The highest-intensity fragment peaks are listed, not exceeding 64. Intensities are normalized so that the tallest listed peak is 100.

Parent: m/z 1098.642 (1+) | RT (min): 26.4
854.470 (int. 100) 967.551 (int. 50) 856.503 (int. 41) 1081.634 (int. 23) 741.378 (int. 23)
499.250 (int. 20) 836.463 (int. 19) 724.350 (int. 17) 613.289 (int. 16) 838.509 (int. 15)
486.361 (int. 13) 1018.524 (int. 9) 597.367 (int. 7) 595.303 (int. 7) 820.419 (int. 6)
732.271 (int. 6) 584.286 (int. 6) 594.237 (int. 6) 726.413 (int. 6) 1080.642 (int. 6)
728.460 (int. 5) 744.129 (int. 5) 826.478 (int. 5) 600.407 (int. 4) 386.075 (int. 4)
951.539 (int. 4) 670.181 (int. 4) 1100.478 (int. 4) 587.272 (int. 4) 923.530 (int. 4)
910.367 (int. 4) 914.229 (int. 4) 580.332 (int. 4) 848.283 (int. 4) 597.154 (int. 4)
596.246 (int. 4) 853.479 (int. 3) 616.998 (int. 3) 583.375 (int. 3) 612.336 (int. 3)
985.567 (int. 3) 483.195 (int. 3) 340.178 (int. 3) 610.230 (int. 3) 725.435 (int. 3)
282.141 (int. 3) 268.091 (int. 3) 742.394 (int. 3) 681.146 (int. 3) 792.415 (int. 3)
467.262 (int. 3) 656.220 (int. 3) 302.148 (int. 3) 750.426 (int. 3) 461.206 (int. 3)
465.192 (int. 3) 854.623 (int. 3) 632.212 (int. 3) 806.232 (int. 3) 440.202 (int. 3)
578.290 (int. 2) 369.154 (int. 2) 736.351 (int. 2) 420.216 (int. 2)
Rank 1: LEQQNKILL (confidence 99%)
Mods: none | Elemental formula: C49H87N13O15 | Intensity explained: 65% | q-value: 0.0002 | From protein: Vimentin (VIM, P08670) | Location: 124-132 | Taxon: Homo sapiens | Observed mass: 1097.635 Da
Peak annotations: 854.470 (b7) | 967.551 (b8) | 856.503 (y7) | 1081.634 (precursor-NH3) | 741.378 (b6) | 499.250 (b4) | 836.463 (b7-H2O) | 724.350 (b6-NH3) | 613.289 (b5) | 486.361 (y4) | 1080.642 (precursor-H2O) | 728.460 (y6) | 826.478 (a7) | 600.407 (y5) | 583.375 (y5-NH3) | 985.567 (y8) | 742.394 (b6 M+1)

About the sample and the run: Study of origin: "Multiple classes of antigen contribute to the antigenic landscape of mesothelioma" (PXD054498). Source organism: Homo sapiens. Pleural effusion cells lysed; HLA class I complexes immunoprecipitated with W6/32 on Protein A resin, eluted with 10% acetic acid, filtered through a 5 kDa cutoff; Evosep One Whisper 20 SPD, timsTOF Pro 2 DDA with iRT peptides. The sample: material: pleural effusion cells; clinical group: epithelioid malignant pleural mesothelioma; extract: HLA class I peptides (W6/32 immunoprecipitation). Enzyme field: none; sample not digested. Data were collected on Bruker Daltonics timsTOF series.